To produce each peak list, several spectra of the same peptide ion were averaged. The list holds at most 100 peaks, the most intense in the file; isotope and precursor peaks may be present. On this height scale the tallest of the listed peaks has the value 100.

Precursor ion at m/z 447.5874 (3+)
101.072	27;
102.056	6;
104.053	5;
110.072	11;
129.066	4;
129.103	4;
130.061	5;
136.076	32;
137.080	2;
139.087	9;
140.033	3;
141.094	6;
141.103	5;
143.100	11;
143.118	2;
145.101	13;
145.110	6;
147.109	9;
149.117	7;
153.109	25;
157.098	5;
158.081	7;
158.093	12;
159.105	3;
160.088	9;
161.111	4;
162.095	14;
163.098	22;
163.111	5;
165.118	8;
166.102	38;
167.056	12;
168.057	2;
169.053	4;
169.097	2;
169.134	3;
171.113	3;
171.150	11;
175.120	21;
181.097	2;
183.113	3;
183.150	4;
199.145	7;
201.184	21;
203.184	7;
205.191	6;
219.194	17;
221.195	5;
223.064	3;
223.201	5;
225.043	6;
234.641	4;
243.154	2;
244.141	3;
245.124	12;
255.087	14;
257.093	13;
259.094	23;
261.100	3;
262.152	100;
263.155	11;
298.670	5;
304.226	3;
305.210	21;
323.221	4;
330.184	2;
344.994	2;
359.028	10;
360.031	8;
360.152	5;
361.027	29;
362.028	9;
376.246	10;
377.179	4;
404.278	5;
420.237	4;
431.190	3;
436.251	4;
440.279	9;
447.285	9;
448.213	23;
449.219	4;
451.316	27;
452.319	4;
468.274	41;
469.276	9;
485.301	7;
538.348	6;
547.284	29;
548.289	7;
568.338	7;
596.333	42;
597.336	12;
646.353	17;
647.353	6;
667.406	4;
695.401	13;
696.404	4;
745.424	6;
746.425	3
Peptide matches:
- (itraq8)-YQVVVADSR | high, 99%
Elemental formula: C52[13C]7H97N16[15N]O18 | Calculated mass: 1339.7403 Da | Share of listed intensity explained: 43% | Protein: Small ribosomal subunit protein bS16 (rpsP, P0A7T3) | Protein's organism: Escherichia coli | Stretches of unproven order: V5-A6
Ion assignments: 101.07 Q immonium, 136.08 Y immonium, 137.08 Y immonium iso1, 158.09 y(1)-NH3+, 175.12 y(1)+, 244.14 y(2)-H2O+, 245.12 y(2)-NH3+, 262.15 y(2)+, 263.16 y(2)+ iso1, 305.21 intact tag, 360.15 y(3)-NH3+, 377.18 y(3)+, 431.19 y(4)-NH3+, 440.28 a(1)+, 468.27 b(1)+, 469.28 b(1)+ iso1, 547.28 y(5)+, 548.29 y(5)+ iso1, 568.34 a(2)+, 596.33 b(2)+, 597.34 b(2)+ iso1, 646.35 y(6)+, 647.35 y(6)+ iso1, 667.41 a(3)+, 695.40 b(3)+, 696.40 b(3)+ iso1, 745.42 y(7)+, 746.43 y(7)+ iso1

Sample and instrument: Sample: Escherichia coli. Fragmentation was carried out by HCD.